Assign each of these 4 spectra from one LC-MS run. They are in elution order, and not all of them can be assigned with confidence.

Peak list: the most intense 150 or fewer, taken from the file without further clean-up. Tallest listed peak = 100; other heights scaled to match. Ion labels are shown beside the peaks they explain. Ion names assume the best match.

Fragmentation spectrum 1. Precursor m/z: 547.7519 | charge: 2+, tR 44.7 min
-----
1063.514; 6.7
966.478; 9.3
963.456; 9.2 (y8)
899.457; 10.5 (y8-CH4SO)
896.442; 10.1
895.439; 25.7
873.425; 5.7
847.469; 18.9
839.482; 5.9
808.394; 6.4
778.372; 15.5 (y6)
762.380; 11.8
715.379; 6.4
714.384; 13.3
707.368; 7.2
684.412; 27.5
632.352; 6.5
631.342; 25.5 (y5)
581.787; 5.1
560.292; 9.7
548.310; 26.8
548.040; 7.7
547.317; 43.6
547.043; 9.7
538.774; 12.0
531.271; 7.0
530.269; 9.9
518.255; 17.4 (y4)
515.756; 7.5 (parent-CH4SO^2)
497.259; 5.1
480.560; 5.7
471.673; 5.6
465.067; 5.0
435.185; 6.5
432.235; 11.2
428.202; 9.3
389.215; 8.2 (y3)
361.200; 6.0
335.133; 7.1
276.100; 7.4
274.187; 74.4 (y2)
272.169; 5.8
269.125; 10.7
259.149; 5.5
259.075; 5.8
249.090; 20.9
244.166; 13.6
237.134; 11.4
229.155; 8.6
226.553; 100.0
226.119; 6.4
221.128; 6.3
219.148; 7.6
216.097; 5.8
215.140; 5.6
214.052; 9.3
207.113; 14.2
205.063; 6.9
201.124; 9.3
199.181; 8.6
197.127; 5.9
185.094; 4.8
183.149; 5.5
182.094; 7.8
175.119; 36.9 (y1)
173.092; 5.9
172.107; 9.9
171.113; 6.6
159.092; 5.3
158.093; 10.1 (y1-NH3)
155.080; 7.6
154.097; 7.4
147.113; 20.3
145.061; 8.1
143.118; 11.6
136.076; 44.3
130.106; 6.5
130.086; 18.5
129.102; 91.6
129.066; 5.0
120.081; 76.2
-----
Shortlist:
1) MGQM(ox)LEDVR: leaning, 70%
2) M(ox)GQMLEDVR: doubtful, 30%
The fragments leave the site open.
Protein match: 2-oxoacid:ferredoxin oxidoreductase, alpha subunit (Ferpe_0349, H9UAE7); Position in protein: 310-318

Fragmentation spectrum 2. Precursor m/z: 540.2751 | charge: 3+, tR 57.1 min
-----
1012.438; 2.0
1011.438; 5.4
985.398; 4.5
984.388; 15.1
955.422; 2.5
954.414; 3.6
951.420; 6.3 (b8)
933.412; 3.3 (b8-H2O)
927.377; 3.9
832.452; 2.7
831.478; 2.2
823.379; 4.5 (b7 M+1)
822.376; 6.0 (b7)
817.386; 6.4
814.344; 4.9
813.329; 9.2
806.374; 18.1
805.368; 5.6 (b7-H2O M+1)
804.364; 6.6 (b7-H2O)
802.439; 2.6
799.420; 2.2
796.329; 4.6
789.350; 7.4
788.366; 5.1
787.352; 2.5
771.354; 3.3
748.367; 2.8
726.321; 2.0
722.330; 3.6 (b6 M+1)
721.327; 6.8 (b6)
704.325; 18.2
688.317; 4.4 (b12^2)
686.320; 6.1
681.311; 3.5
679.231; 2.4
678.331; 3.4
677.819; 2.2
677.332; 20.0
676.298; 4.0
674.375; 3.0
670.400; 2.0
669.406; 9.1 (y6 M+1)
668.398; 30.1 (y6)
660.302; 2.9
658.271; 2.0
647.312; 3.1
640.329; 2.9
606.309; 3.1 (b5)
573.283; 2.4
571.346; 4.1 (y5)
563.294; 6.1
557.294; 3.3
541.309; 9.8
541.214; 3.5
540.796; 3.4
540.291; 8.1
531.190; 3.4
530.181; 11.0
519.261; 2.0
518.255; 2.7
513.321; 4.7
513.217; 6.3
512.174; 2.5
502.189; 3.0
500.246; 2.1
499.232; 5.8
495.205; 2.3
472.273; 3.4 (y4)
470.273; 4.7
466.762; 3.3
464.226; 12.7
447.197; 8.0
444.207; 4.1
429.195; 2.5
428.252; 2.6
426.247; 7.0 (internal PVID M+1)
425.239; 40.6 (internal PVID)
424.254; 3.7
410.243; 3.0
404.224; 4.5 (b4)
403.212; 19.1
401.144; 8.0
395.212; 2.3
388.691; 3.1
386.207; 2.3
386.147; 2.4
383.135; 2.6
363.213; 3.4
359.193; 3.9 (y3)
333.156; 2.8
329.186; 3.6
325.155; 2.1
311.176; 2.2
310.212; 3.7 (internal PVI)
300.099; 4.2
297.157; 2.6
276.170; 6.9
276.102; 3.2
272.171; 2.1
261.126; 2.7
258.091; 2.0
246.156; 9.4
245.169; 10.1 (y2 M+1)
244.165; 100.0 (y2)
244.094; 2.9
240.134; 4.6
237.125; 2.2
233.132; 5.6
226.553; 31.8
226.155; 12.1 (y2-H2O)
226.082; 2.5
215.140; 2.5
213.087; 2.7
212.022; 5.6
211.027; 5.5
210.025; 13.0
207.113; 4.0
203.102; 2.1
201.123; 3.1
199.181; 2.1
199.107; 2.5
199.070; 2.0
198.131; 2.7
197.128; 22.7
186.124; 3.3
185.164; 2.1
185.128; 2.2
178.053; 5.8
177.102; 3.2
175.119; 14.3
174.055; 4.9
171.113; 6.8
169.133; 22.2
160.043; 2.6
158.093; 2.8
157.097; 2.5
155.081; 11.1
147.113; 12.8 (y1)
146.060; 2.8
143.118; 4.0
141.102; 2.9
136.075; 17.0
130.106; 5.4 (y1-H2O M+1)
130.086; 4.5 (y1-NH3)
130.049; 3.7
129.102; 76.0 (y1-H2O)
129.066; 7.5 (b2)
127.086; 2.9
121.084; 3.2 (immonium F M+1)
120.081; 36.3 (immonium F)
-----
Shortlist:
1) AGFKW(ox)DTEPVIDPK: fairly confident, 90%
Elemental formula: C75H111N17O23; Protein match: ABC-type dipeptide transport system, periplasmic component (Ferpe_1462, H9UDD8); Position in protein: 402-415

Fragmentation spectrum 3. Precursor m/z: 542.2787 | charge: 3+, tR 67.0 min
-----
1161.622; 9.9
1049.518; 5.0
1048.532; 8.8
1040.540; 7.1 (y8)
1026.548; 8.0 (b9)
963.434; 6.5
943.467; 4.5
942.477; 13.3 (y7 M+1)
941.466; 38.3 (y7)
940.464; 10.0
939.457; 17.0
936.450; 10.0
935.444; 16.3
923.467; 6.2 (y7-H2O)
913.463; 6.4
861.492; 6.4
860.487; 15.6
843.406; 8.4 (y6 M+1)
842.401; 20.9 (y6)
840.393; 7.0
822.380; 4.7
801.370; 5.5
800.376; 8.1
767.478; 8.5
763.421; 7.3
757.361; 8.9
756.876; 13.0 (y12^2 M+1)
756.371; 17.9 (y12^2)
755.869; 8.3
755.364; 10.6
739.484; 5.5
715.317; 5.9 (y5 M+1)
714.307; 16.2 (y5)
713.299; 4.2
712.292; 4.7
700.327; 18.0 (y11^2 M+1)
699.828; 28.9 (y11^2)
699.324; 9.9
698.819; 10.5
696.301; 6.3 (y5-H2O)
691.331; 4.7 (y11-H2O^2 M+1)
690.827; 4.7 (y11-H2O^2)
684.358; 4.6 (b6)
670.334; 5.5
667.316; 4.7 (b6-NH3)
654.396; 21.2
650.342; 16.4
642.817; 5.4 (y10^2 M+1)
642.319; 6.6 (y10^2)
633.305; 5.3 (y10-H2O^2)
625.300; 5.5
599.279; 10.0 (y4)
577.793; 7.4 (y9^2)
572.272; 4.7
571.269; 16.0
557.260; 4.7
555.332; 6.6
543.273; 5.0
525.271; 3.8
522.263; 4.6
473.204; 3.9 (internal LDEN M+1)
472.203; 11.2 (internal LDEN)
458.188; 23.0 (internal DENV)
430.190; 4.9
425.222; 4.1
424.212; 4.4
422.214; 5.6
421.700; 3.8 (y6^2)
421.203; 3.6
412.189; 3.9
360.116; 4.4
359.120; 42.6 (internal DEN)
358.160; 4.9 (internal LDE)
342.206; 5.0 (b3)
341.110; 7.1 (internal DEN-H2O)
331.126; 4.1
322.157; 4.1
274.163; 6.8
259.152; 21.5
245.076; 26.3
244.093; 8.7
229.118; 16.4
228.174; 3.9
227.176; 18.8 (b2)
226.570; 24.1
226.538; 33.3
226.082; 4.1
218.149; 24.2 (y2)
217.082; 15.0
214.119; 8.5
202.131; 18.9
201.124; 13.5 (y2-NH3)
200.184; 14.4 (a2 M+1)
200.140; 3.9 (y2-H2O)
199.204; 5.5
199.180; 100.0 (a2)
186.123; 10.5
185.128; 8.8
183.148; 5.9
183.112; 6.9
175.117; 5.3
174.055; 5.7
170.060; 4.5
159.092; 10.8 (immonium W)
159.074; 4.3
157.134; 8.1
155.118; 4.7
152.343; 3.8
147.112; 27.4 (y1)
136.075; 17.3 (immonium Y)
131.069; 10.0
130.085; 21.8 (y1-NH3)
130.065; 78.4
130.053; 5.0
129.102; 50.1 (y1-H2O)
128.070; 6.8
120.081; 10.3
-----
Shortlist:
1) ILDENVVKDYW(diox)AK: fairly confident, 90%
Elemental formula: C74H113N17O24; Protein match: ABC-type dipeptide transport system, periplasmic component (Ferpe_1837, H9UEE5); Position in protein: 516-528

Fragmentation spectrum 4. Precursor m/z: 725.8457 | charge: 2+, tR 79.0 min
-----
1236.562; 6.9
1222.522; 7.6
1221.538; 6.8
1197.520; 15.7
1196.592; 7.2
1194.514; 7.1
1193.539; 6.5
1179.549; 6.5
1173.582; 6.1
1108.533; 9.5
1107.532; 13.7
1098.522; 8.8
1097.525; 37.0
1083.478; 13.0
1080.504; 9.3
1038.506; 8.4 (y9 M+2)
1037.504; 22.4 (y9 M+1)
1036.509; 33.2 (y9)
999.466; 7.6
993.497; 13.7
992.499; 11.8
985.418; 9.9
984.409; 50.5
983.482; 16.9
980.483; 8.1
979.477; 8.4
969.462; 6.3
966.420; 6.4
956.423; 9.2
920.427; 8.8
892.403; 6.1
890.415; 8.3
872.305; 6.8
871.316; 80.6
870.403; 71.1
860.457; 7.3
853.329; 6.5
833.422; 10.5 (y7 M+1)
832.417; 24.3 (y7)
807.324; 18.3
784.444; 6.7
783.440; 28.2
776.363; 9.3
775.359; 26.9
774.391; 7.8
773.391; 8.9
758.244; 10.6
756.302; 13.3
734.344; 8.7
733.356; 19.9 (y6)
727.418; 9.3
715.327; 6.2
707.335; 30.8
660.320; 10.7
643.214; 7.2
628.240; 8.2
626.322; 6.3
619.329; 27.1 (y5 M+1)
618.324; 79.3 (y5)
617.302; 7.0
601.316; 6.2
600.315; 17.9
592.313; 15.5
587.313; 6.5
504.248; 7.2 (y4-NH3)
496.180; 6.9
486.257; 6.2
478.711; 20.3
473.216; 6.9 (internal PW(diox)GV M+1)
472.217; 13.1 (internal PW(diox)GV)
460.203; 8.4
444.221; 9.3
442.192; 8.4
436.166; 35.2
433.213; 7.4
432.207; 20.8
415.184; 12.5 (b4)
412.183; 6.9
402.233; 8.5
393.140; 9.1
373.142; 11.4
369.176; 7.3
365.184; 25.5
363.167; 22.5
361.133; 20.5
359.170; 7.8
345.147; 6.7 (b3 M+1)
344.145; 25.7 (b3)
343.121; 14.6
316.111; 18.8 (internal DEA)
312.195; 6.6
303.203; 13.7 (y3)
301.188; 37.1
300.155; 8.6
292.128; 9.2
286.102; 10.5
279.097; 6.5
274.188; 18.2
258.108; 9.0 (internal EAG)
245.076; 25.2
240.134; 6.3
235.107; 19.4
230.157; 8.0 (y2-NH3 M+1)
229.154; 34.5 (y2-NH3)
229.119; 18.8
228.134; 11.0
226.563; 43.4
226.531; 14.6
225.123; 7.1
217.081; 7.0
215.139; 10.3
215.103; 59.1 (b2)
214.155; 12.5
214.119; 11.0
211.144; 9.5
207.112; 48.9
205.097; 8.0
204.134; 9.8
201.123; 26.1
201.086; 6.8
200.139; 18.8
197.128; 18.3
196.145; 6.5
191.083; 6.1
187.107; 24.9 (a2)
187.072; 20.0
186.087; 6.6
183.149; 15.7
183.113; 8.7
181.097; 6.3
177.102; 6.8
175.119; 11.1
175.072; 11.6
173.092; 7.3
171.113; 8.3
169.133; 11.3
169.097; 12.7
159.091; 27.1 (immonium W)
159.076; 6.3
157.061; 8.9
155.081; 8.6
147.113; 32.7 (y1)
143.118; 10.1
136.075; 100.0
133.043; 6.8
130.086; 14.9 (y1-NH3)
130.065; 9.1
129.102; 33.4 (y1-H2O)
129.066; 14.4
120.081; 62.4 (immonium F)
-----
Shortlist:
1) VDEAGFVDPW(diox)GVK: fairly confident, 90%
Elemental formula: C66H95N15O22; Protein match: Uncharacterized protein (Ferpe_1343, H9UD27); Position in protein: 780-792

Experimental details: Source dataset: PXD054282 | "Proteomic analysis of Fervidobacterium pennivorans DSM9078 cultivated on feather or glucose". Sample source (organism): Fervidobacterium pennivorans DSM 9078. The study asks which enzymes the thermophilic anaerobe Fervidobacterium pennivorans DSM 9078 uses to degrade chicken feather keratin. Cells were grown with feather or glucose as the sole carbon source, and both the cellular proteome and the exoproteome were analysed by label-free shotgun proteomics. The sample: strain: DSM 9078; genome: CP003260. For digestion, trypsin was used. Data acquired on Orbitrap Exploris 480.